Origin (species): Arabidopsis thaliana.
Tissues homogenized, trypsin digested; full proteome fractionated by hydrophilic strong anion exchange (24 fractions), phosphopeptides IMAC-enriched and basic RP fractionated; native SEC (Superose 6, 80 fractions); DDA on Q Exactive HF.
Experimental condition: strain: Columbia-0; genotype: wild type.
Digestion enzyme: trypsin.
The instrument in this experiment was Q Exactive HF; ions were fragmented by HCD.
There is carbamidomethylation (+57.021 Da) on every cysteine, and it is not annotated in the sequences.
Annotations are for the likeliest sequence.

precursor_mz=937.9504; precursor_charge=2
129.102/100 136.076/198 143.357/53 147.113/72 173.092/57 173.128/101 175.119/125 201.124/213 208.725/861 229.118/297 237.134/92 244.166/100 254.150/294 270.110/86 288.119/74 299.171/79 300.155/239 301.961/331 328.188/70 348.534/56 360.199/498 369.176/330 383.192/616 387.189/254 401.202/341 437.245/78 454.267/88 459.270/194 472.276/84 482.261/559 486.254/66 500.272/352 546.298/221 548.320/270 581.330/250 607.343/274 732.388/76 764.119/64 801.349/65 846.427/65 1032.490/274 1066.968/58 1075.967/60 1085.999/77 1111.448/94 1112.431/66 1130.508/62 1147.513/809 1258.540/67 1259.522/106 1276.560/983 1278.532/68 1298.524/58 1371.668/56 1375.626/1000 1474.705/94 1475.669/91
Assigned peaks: 175.119 (y1 +R), 360.199 (y3 +GQ), 459.270 (y4 +V), 546.298 (y5 +S), 732.388 (y6 +W), 846.427 (y7 +N), 1032.490 (y9 +GE), 1147.513 (y10 +N(+0.98)), 1276.560 (y11 +E), 1375.626 (y12 +V), 1474.705 (y13 +V), 229.118 (b2 +LD), 300.155 (b3 +A), 401.202 (b4 +T), 500.272 (b5 +V), 1258.540 (y11-H2O), 1259.522 (y11-NH3), 383.192 (b4-H2O), 482.261 (b5-H2O), 581.330 (b6-H2O), 201.124 (a2), 472.276 (a5), 173.092 (internal AT), 270.110 (internal DAT-H2O), 288.119 (internal DAT), 328.188 (internal VVE), 387.189 (internal DATV)
Shortlist:
1. LDATVVEN(+0.98)GENWSVGQR: very strong
PTMs: deamidation on N8 | Chemical formula: C79H123N23O30 | Calculated monoisotopic mass: 1873.8806 Da | Bond coverage: 13 of 16 | Order not fixed by the main ion series: L1-D2, G9-E10, G15-Q16